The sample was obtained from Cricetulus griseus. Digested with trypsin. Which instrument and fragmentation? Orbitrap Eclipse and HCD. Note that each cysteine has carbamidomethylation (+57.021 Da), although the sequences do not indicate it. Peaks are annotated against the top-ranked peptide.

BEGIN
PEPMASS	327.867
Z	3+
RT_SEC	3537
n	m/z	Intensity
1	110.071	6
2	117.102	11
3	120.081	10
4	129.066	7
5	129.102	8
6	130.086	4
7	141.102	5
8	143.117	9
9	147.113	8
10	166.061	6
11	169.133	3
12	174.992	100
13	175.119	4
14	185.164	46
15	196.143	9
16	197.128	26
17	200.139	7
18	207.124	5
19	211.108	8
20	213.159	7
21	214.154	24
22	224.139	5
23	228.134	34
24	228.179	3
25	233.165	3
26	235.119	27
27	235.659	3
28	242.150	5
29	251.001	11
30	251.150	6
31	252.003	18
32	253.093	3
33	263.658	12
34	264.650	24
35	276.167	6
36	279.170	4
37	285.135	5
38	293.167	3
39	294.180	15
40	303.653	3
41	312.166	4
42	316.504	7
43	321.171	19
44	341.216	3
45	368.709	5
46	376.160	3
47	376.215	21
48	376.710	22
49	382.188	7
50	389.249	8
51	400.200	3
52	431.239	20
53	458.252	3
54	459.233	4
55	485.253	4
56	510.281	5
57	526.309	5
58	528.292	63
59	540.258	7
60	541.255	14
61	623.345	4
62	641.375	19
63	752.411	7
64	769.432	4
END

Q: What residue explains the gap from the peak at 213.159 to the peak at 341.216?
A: For a gap of 128.057, the match is glutamine (Q), with residue mass 128.059.

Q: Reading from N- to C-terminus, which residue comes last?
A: Lysine, i.e. K.

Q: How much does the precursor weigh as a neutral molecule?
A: 980.579 Da, from (m/z − 1.00728) × 3.

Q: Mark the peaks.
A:
y1	147.11
y2	294.18
y3	431.24
y4	528.29
y4^2	264.65
y5	641.38
y6	769.43
b2	213.16
b3	341.22
y1-H2O	129.10
y1-NH3	130.09
y4-H2O	510.28
y6-NH3	752.41
y6-NH3^2	376.71
a2	185.16
internal-PHF	382.19
imm H	110.07
imm F	120.08

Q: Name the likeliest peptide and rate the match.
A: LVQIPHFK
Confidence: confident

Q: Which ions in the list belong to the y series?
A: y1, y2, y3, y4, y5 and y6.

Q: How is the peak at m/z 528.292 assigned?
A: The identity of the m/z 528.292 peak is y4: the last 4 residues (PHFK), charge 1+.